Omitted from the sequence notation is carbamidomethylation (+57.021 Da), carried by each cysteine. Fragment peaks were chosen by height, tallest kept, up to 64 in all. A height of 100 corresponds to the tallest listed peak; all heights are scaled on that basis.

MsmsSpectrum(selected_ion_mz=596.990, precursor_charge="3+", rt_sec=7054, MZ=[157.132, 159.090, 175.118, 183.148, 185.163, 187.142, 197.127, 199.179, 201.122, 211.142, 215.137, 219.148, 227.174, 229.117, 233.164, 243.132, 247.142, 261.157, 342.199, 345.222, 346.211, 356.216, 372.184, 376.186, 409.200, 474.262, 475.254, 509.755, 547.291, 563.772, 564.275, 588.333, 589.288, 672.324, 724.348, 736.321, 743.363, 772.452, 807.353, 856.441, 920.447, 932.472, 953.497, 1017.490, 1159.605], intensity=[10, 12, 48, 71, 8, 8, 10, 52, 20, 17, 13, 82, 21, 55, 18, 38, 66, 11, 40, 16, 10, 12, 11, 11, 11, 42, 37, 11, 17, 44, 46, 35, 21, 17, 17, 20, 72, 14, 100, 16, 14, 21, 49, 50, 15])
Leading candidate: FVVELIAPIAM[Oxidation]DEGLR
Probability correct: 99%
PTMs: oxidation on M11 | Calculated monoisotopic mass: 1787.9492 Da | Share of listed intensity explained: 79% | Bond coverage: 12 of 15 | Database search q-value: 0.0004 | Order taken from the database: F1-V2, I6-A7, G14-L15
Peaks accounted for: 175.118 y1, 183.148 int. PI-CO, 199.179 int. LI-CO, 201.122 int. VE-CO, 211.142 int. PI, 215.137 int. EL-CO, 219.148 a2, 227.174 int. LI, 229.117 int. VE, 243.132 int. EL, 247.142 b2, 342.199 int. VEL, 345.222 y3, 346.211 b3, 356.216 int. ELI, 474.262 y4, 475.254 b4, 588.333 b5, 589.288 y5, 672.324 y6-CH4SO, 736.321 y6, 743.363 y7-CH4SO, 772.452 b7, 807.353 y7, 856.441 y8-CH4SO, 920.447 y8, 953.497 y9-CH4SO, 1017.490 y9

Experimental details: Protein digestion was performed with trypsin. The instrument was Q Exactive.